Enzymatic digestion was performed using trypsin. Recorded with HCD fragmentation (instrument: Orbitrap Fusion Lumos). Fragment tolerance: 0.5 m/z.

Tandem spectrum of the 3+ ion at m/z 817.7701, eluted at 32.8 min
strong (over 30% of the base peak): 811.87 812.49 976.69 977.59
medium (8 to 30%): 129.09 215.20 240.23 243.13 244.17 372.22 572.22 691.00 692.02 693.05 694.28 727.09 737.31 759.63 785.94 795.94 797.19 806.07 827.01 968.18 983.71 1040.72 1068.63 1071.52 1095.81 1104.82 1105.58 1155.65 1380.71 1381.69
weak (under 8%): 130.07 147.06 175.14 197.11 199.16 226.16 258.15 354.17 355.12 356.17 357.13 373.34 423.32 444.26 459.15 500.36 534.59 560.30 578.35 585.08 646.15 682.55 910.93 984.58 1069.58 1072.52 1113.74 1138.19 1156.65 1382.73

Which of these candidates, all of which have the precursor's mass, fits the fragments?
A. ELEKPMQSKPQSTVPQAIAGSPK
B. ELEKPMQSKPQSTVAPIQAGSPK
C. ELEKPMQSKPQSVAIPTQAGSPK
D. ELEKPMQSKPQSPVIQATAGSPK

D
b and y ions matched: 19 for A, 19 for B, 18 for C and 21 for D.

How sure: 99%
Annotated peaks: y1-H2O 129.09, y1 147.06, a2 215.20, b2 243.13, y2 244.17, b3-H2O 354.17, b3 372.22, b4 500.36, y6 560.30, y12++ 578.35, b10++ 585.08, y14++ 691.00, y20+++ 694.28, y21+++ 737.31, prec-H2O+++ 811.87, b16++ 910.93, y19++ 976.69, y20++ 1040.72, y11 1068.63, y11 isotope 1069.58, b9 1071.52, b9 isotope 1072.52, b21-H2O++ 1095.81, b21++ 1104.82, y21++ 1105.58, y12 1155.65, y12 isotope 1156.65, y14 1380.71, y14 isotope 1381.69